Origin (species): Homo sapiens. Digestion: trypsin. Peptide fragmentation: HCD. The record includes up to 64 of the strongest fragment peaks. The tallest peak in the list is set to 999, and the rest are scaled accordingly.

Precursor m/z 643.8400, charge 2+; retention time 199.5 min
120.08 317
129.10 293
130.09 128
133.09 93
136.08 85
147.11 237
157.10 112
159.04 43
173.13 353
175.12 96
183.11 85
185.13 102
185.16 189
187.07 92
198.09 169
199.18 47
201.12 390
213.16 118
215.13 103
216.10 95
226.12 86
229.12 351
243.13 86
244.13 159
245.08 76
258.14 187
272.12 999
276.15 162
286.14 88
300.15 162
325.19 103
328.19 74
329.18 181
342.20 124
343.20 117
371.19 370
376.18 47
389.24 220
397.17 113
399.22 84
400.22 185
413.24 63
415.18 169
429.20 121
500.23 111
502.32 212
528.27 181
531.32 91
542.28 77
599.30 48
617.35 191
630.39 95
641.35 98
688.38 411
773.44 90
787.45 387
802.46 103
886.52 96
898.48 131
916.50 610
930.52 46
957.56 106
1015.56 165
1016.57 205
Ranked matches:
* (carb)-DLVEVADILEK: 99%
PTMs: carbamylation on the N-terminus; Elemental formula: C56H95N13O21; Calculated mass: 1285.6765 Da; Protein: GrpE protein homolog 2, mitochondrial (GRPEL2, Q8TAA5); Position in protein: 112-122; Neutral mass: 1285.665 Da
Annotated peaks: 147.11 is y1 +K, 276.15 is y2 +E, 389.24 is y3 +L, 502.32 is y4 +I, 617.35 is y5 +D, 688.38 is y6 +A, 787.45 is y7 +V, 916.50 is y8 +E, 1015.56 is y9 +V, 159.04 is b1 +(carb)-D, 272.12 is b2 +L, 371.19 is b3 +V, 500.23 is b4 +E, 599.30 is b5 +V, 129.10 is y1-H2O, 130.09 is y1-NH3, 258.14 is y2-H2O, 898.48 is y8-H2O, 244.13 is a2, 343.20 is a3, 185.16 is LV-CO internal, 187.07 is AD internal, 201.12 is VE-CO internal, 213.16 is LV internal, 229.12 is VE internal, 243.13 is LE internal, 286.14 is VAD internal, 300.15 is EVA internal, 328.19 is VEV internal, 342.20 is LVE internal, 399.22 is VEVA internal, 415.18 is EVAD internal, 1016.57 is y9 M+1